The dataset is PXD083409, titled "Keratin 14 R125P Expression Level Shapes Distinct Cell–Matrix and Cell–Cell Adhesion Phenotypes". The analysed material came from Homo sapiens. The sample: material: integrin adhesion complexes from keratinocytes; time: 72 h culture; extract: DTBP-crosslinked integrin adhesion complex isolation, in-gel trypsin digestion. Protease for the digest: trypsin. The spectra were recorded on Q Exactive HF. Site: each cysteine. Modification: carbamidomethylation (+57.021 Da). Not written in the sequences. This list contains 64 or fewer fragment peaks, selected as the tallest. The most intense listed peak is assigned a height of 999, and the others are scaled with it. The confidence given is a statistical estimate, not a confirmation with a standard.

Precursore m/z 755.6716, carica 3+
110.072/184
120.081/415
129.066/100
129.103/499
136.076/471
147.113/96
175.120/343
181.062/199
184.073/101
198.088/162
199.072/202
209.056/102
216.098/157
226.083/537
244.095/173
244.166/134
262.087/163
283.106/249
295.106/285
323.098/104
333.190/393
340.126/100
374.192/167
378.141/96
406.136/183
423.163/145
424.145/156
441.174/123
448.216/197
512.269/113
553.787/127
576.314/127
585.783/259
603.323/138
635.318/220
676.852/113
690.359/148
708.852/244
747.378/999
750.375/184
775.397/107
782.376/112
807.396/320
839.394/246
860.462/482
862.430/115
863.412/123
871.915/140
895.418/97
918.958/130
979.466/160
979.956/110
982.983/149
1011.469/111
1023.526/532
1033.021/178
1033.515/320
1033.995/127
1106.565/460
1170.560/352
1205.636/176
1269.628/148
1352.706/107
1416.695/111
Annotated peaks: 175.120 (y1 +R), 333.190 (y3 +AS), 448.216 (y4 +D), 576.314 (y5 +K), 690.359 (y6 +N), 747.378 (y7 +G), 374.192 (y7²⁺), 860.462 (y8 +L), 1023.526 (y9 +Y), 512.269 (y9²⁺), 1170.560 (y10 +M[+15.9949]), 585.783 (y10²⁺), 1269.628 (y11 +V), 635.318 (y11²⁺), 1416.695 (y12 +F), 708.852 (y12²⁺), 782.376 (y13²⁺ +M[+15.9949]), 839.394 (y14²⁺ +N), 1011.469 (y18²⁺), 244.095 (b2 +EN), 1106.565 (y10-CH4SO), 553.787 (y10-CH4SO²⁺), 1205.636 (y11-CH4SO), 603.323 (y11-CH4SO²⁺), 1352.706 (y12-CH4SO), 676.852 (y12-CH4SO²⁺), 750.375 (y13-CH4SO²⁺), 807.396 (y14-CH4SO²⁺), 979.466 (y18-CH4SO²⁺), 226.083 (b2-H2O), 283.106 (b3-H2O), 340.126 (b4-H2O), 441.174 (b5-H2O), 216.098 (a2), 262.087 (int. NM[+15.9949]), 120.081 (imm(F)), 136.076 (imm(Y))
Peptide call: ENGGTENM[+15.9949]FVM[+15.9949]YLGNKDASR (prob. 99%)
Elemental formula: C93H145N27O35S2; Precursor mass error: +4.1 ppm; From protein: Laminin subunit alpha-3 (LAMA3, Q16787); Position in protein: 2427-2446; Precursor neutral mass: 2263.993 Da; Order taken from the database: E1-N2, G3-E6, A18-S19